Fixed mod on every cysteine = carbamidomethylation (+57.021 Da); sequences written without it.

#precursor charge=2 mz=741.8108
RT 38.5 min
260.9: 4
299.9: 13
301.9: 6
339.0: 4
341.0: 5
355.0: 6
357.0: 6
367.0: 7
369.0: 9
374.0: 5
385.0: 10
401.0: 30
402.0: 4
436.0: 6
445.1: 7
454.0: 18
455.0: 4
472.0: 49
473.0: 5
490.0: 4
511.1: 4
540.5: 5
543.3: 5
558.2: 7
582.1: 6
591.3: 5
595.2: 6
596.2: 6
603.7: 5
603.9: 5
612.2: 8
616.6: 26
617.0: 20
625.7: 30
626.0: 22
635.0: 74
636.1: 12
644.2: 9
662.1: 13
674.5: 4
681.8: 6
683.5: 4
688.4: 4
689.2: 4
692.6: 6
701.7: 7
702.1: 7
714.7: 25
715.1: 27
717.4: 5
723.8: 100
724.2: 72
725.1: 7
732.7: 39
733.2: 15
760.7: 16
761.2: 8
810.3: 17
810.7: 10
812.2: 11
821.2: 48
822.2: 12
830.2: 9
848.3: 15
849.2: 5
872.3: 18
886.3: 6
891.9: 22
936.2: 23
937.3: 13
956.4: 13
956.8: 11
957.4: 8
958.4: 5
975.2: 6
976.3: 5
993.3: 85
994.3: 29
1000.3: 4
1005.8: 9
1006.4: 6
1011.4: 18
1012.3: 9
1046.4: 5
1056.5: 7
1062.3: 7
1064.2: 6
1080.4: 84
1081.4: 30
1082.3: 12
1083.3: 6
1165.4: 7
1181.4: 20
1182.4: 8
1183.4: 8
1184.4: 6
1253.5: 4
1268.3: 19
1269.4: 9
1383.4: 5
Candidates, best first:
1) VDSTSGDWYATSGH | 99%
Elemental formula: C63H87N17O25
Monoisotopic mass: 1481.6059 Da
Intensity explained: 54%
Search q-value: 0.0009
Peptide ends: one end was not made by the enzyme
What each peak is:
m/z 299.9: y3
m/z 401.0: y4
m/z 821.2: y7
m/z 936.2: y8
m/z 993.3: y9
m/z 1080.4: y10
m/z 1181.4: y11
m/z 591.3: y11 2+
m/z 1268.3: y12
m/z 1383.4: y13
m/z 301.9: b3
m/z 490.0: b5
m/z 662.1: b7
m/z 848.3: b8
m/z 1011.4: b9
m/z 1183.4: b11
m/z 454.0: y5-H2O
m/z 617.0: y6-H2O
m/z 975.2: y9-H2O
m/z 1062.3: y10-H2O
m/z 625.7: y12-H2O 2+
m/z 385.0: b4-H2O
m/z 644.2: b7-H2O
m/z 830.2: b8-H2O
m/z 1064.2: b10-H2O
m/z 1165.4: b11-H2O
m/z 472.0: y5 or b5-H2O
m/z 635.0: y6 or y12 2+
m/z 732.7: p-H2O 2+
m/z 402.0: y4 isotope
m/z 822.2: y7 isotope
m/z 849.2: b8 isotope
m/z 937.3: y8 isotope
m/z 994.3: y9 isotope
m/z 1012.3: b9 isotope
m/z 1081.4: y10 isotope
m/z 1182.4: y11 isotope
m/z 1184.4: b11 isotope
m/z 1269.4: y12 isotope

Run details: Taxonomy: Rhizobium cf. leguminosarum. The protease here was trypsin. Instrument and fragmentation method: LTQ Orbitrap Elite, CID. Fragments were measured at unit resolution, so match them within 0.5 m/z.